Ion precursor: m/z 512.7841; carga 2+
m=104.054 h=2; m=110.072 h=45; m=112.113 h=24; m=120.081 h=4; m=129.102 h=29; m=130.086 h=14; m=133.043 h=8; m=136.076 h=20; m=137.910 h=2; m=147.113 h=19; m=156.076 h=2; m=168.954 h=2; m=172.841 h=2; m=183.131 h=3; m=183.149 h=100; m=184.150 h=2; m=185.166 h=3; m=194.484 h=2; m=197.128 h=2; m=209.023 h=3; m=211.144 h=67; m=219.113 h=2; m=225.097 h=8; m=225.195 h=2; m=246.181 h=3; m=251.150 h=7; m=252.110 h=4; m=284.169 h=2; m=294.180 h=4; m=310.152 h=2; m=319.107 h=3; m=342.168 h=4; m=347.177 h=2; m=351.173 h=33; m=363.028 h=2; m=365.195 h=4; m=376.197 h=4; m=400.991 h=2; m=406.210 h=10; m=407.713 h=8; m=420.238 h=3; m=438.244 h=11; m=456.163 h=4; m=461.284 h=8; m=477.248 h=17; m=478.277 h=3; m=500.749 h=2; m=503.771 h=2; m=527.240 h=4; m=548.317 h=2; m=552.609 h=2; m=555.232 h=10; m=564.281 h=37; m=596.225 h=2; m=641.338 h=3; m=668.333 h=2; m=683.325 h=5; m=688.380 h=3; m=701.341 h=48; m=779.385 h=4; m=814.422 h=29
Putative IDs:
1. [Delta:H(2)C(2)]-ALIHSAC[Carbamidomethyl]VK (strong, 85%)
Modifications: an acetaldehyde adduct on the N-terminus and carbamidomethylation on C7
Calculated monoisotopic mass: 1023.5535 Da
Mass error: +0.1 ppm
Share of listed intensity explained: 77%
Bond coverage: 7 of 8
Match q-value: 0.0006
Taxon: Homo sapiens
Observed mass: 1023.554 Da
Residues the ladder does not order: A1-L2
Annotated peaks: 110.072: imm. H; 129.102: y_1-H2O; 130.086: y_1-NH3; 133.043: imm. C(cam); 147.113: y_1; 183.149: a_2; 211.144: b_2; 225.097: int(HS); 246.181: y_2; 251.150: int(IH); 319.107: int(SAC[Carbamidomethyl]); 342.168: y_6-H2O(2+); 351.173: y_6(2+); 406.210: y_3; 407.713: y_7(2+); 456.163: int(HSAC[Carbamidomethyl]); 461.284: b_4; 477.248: y_4; 548.317: b_5; 564.281: y_5; 683.325: y_6-H2O; 701.341: y_6; 779.385: b_7; 814.422: y_7

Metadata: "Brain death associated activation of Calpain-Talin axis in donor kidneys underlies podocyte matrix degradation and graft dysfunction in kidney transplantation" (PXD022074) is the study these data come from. Taxon: Homo sapiens. Sample conditions: run type: fraction series; material: kidney cortex biopsy, pooled; fraction: gel slice 16. Protease for the digest: trypsin. Spectra were acquired on Q Exactive HF.